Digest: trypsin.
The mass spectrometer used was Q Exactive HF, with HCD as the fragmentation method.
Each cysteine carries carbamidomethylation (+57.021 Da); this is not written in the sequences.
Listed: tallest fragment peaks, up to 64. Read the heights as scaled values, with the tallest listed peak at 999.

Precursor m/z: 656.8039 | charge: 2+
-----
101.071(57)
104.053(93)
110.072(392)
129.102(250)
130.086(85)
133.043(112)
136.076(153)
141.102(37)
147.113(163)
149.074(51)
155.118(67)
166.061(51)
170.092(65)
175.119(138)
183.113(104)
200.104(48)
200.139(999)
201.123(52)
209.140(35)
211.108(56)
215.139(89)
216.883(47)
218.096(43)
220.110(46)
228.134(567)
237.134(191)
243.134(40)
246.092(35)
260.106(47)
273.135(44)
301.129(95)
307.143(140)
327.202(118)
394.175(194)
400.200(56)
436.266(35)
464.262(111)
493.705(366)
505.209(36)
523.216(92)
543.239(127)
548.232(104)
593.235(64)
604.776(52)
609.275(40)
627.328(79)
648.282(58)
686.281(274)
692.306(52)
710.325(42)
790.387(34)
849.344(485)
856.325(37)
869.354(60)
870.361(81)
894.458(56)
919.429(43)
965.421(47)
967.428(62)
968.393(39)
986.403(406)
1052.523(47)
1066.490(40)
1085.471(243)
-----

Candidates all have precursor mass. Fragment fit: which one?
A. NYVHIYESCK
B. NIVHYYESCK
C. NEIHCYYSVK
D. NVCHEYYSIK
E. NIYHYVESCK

It is B, NIVHYYESCK. Matched b and y ions per candidate: 8 for A, 16 for B, 1 for C, 1 for D and 9 for E.

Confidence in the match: very strong
Annotation: y1 147.113, y2 307.143, y3 394.175, y4 523.216, y5 686.281, y6 849.344, y7 986.403, y7²⁺ 493.705, y8 1085.471, y8²⁺ 543.239, b2 228.134, b3 327.202, b4 464.262, b5 627.328, b6 790.387, b7 919.429, y1-H2O 129.102, y1-NH3 130.086, y4-H2O 505.209, y7-H2O 968.393, b2-NH3 211.108, a2 200.139, a4 436.266, internal VH-CO 209.140, internal VH 237.134, internal HY-CO 273.135, internal HY 301.129, internal VHY 400.200, internal HYYE 593.235, imm H 110.072, imm C(cam) 133.043, imm Y 136.076